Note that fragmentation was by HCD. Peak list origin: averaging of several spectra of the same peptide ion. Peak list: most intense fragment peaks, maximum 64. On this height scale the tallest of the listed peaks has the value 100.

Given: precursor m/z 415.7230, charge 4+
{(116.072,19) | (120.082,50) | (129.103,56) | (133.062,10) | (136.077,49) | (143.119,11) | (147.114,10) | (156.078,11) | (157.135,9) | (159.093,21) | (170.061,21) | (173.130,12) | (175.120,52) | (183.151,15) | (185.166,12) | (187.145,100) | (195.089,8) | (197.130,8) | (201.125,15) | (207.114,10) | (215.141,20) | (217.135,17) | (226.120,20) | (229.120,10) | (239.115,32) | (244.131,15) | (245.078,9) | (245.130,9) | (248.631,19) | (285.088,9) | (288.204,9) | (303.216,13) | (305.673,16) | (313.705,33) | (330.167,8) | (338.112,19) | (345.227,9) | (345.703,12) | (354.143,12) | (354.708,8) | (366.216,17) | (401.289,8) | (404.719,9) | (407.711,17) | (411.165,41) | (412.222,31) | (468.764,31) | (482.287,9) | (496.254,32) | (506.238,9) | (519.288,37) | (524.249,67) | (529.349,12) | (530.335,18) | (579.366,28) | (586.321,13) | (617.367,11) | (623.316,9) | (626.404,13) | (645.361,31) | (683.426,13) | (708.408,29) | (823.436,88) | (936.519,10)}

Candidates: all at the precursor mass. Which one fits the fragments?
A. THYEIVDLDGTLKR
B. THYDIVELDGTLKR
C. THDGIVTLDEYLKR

Final answer: C, THDGIVTLDEYLKR.

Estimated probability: 0.99
Peak assignments: y1 175.120; y2 303.216; y4 579.366; y5 708.408; y5^2 354.708; y6 823.436; y6^2 412.222; y7 936.519; y7^2 468.764; y8^2 519.288; b2 239.115; b3 354.143; b4 411.165; b5 524.249; b6 623.316; y5-H2O^2 345.703; y11-NH3^2 645.361; b5-H2O 506.238; a5 496.254; int VT-CO 173.130; int TL-CO 187.145; int TL-H2O 197.130; int VT 201.125; int TL 215.141; int LD 229.120; int DE 245.078; int TLD 330.167; imm Y 136.077